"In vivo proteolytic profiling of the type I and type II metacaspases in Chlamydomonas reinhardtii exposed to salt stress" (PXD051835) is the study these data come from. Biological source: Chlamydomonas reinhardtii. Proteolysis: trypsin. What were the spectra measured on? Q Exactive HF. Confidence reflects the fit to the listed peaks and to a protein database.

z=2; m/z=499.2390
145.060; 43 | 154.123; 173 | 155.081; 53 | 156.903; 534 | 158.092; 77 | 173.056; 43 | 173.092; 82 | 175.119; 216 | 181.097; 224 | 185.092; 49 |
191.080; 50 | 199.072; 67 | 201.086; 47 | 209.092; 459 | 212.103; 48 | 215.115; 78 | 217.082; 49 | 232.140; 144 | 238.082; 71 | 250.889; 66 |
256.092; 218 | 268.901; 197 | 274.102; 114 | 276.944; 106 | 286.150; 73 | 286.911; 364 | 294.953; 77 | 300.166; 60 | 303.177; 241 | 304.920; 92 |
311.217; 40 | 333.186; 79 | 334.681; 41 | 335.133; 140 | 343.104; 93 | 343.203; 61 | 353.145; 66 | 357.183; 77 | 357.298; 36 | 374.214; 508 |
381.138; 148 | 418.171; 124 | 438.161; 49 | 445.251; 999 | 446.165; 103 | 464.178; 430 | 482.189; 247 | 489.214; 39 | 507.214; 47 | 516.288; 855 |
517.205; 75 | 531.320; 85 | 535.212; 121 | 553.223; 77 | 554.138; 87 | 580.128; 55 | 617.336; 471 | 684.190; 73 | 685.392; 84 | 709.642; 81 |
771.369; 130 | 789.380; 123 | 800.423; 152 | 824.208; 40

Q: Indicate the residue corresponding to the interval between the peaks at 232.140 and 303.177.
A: Peak-to-peak difference 71.037; matches alanine (A), residue mass 71.037.

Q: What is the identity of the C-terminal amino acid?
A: The residue is arginine (R).

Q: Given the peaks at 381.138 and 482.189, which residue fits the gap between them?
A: Observed difference: 101.051. Matching residue: threonine (T). Residue mass: 101.048.

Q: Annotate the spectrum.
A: 175.119 is y1; 232.140 is y2; 303.177 is y3; 374.214 is y4; 445.251 is y5; 516.288 is y6; 617.336 is y7; 789.380 is y9; 209.092 is b2; 381.138 is b4; 482.189 is b5; 553.223 is b6; 158.092 is y1-NH3; 215.115 is y2-NH3; 286.150 is y3-NH3; 300.166 is y7-H2O++; 771.369 is y9-H2O; 191.080 is b2-H2O; 464.178 is b5-H2O; 535.212 is b6-H2O; 181.097 is a2; 353.145 is a4; 145.060 is internal GD-CO; 155.081 is internal PG; 173.056 is internal GD; 173.092 is internal TA; 199.072 is internal DT-H2O; 217.082 is internal DT; 256.092 is internal GDT-H2O; 274.102 is internal GDT

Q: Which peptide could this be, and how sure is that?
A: (-17.03)-QPGDTAAAAGR
Estimated probability: 0.99

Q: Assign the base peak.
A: Peak at m/z 445.251, assigned y5: the last 5 residues (AAAGR), charge 1+.

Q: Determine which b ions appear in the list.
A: b2, b4, b5 and b6.

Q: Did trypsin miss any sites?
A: It has none.